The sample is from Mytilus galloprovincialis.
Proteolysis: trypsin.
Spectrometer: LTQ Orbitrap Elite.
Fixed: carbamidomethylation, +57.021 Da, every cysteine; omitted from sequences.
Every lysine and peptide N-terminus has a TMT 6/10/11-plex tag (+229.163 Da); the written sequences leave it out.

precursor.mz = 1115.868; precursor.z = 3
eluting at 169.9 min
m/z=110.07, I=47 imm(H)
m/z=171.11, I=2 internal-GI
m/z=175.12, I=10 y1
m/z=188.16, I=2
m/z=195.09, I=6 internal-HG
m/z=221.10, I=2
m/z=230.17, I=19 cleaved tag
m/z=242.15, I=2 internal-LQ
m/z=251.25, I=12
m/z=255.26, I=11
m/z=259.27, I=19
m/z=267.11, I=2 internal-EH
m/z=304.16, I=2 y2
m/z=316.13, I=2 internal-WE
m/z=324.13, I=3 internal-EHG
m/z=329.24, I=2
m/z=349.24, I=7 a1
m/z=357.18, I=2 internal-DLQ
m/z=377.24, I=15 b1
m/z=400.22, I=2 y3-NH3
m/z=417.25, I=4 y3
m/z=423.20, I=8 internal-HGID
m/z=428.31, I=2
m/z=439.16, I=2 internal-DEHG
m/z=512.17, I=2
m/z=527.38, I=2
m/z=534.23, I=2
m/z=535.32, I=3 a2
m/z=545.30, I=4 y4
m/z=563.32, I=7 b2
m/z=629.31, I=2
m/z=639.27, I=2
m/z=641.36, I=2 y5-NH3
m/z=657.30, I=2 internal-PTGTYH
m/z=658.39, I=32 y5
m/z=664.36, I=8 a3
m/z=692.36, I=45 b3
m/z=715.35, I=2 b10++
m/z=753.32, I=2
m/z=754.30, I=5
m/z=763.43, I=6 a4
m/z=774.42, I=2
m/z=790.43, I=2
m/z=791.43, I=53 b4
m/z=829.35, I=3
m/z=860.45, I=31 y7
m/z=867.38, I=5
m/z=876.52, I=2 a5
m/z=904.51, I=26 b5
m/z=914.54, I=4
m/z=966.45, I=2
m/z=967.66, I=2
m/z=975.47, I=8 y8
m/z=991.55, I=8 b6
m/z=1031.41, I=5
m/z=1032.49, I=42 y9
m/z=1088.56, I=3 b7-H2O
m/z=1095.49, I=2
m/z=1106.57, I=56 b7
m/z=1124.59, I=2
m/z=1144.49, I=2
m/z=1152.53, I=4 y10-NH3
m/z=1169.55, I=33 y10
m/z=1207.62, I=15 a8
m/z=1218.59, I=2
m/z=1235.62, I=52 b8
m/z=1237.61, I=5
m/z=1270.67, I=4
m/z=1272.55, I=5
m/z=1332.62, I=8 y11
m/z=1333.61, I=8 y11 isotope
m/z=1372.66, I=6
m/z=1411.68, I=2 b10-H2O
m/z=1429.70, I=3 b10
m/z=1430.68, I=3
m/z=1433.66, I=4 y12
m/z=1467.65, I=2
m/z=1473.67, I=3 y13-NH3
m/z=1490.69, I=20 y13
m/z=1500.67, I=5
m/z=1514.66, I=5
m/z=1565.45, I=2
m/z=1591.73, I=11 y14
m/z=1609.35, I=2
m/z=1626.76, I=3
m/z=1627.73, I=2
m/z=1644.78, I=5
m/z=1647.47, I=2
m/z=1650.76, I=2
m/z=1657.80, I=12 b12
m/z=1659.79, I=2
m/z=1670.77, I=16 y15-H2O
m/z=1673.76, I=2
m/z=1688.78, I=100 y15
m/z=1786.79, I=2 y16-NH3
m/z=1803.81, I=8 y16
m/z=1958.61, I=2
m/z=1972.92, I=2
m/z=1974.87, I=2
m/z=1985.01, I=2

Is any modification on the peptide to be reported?
The answer is no.

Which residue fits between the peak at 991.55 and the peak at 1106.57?
The two peaks differ by 115.02; this matches aspartate (D), residue mass 115.03.

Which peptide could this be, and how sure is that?
FWEVISDEHGIDPTGTYHGDSDLQLER, probability 0.99

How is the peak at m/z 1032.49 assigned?
The peak at m/z 1032.49 comes from y9, that is, the last 9 residues (GDSDLQLER), charge 1+.